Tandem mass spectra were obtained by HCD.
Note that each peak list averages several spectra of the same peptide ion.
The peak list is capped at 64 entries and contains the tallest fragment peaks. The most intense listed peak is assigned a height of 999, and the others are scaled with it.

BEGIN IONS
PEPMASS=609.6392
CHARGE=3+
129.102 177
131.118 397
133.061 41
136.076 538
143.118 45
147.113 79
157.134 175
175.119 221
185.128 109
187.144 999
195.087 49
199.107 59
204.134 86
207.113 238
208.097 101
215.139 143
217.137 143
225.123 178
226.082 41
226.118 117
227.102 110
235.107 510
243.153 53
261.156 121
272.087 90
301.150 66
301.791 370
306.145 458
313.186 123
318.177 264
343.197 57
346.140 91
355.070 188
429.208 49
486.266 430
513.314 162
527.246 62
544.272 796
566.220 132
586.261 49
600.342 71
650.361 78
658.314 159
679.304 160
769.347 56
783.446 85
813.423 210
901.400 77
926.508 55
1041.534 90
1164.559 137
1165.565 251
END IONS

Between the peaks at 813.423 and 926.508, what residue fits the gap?
The step is 113.085; leucine or isoleucine (L/I) has residue mass 113.084 and matches it.

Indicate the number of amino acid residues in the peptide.
16 residues.

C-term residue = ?
K, lysine.

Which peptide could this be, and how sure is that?
TLQLHGYIDQNPENGK, confident, 99%

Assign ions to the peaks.
mz,ion
129.102,y1-18
136.076,imm(Y)
147.113,y1
187.144,a2
195.087,internal HG
199.107,internal PE-28
204.134,y2
215.139,b2
227.102,internal PE
301.150,y3-17
318.177,y3
343.197,b3
429.208,y4-18
527.246,y5-17
544.272,y5
650.361,b6
658.314,y6
769.347,y7-17
813.423,b7
901.400,y8
926.508,b8
1041.534,b9

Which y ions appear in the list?
y1, y2, y3, y5, y6 and y8.

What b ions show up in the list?
b2, b3, b6, b7, b8 and b9.

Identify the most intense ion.
m/z 187.144 represents a2, namely the first 2 residues (TL), charge 1+, minus CO.